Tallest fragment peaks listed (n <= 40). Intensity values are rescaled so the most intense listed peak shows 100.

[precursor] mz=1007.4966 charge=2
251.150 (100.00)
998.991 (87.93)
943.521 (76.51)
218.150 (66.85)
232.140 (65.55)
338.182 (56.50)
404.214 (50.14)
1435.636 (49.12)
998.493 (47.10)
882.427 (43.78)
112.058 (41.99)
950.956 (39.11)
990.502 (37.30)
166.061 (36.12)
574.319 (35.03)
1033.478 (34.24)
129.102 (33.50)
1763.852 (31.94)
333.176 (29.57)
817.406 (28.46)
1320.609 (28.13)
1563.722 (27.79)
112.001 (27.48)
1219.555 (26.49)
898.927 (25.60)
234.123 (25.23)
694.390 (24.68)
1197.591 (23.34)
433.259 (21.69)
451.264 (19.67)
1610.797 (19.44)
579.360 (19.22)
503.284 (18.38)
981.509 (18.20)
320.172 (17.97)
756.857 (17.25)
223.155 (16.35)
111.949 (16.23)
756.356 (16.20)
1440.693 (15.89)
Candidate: IHSLKDTWTDQDAVADAK
P(correct): 99%
PTMs: none
Chemical formula: C87H136N24O31
Calculated mass: 2012.9803 Da
Mass error: -0.8 ppm
Share of listed intensity explained: 76%
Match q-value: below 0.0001
Peak assignments:
251.150 (100.00) "b2"
998.991 (87.93) "parent-NH3^2"
943.521 (76.51) "?"
218.150 (66.85) "y2"
232.140 (65.55) "?"
338.182 (56.50) "b3"
404.214 (50.14) "y4"
1435.636 (49.12) "y13"
998.493 (47.10) "parent-H2O^2"
882.427 (43.78) "y16^2"
112.058 (41.99) "?"
950.956 (39.11) "y17^2"
990.502 (37.30) "?"
166.061 (36.12) "?"
574.319 (35.03) "y6"
1033.478 (34.24) "y10"
129.102 (33.50) "y1-H2O"
1763.852 (31.94) "y16"
333.176 (29.57) "y3"
817.406 (28.46) "y8"
1320.609 (28.13) "y12"
1563.722 (27.79) "y14"
112.001 (27.48) "?"
1219.555 (26.49) "y11"
898.927 (25.60) "b16^2"
234.123 (25.23) "?"
694.390 (24.68) "b6"
1197.591 (23.34) "b10"
433.259 (21.69) "b4-H2O"
451.264 (19.67) "b4"
1610.797 (19.44) "b14"
579.360 (19.22) "b5"
503.284 (18.38) "y5"
981.509 (18.20) "b8"
320.172 (17.97) "b3-H2O"
756.857 (17.25) "b13^2 iso1"
223.155 (16.35) "a2"
111.949 (16.23) "?"
756.356 (16.20) "b13^2"
1440.693 (15.89) "?"

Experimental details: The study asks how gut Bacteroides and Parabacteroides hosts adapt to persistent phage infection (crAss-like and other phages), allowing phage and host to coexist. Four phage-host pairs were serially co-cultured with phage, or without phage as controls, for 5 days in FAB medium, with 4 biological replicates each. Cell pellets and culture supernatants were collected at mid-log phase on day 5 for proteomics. Digestion enzyme: trypsin. Fragmentation: HCD; instrument: Orbitrap Exploris 480.